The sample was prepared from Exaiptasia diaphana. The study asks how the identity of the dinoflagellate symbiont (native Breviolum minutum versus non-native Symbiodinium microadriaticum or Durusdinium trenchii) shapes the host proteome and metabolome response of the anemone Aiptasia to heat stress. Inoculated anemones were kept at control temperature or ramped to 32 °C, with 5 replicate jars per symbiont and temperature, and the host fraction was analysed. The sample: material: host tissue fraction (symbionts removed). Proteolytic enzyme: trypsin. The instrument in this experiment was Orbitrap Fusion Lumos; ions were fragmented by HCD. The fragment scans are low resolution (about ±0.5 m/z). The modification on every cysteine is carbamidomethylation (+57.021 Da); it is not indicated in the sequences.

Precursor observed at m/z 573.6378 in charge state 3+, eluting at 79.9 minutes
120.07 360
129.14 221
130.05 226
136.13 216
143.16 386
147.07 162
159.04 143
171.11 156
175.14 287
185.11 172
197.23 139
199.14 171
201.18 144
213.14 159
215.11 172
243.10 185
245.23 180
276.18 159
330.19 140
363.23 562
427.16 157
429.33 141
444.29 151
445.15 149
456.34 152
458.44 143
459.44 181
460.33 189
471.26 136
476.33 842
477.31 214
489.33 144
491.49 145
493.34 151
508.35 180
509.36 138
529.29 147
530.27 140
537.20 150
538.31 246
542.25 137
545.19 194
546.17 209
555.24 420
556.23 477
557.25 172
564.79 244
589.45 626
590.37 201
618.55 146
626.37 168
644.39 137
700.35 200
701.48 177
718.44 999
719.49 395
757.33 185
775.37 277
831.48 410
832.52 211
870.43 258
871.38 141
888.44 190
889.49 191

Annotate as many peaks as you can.
175.14: y1, 276.18: y2, 363.23: y3, 476.33: y4, 589.45: y5, 718.44: y6, 831.48: y7, 538.31: y9(2+), 171.11: b2, 444.29: b5, 644.39: b7, 775.37: b8, 888.44: b9, 555.24: b6-H2O, 757.33: b8-H2O, 870.43: b9-H2O, 143.16: a2, 477.31: y4+i, 590.37: y5+i, 719.49: y6+i, 832.52: y7+i, 871.38: b9-H2O+i

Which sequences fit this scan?
#1 GLGTDEAMLIEILSTR (prob. 0.99)

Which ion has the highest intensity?
That peak, m/z 718.44, is y6: the last 6 residues (EILSTR), charge 1+.

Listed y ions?
y1, y2, y3, y4, y5, y6, y7 and y9.

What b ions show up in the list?
b2, b5, b7, b8 and b9.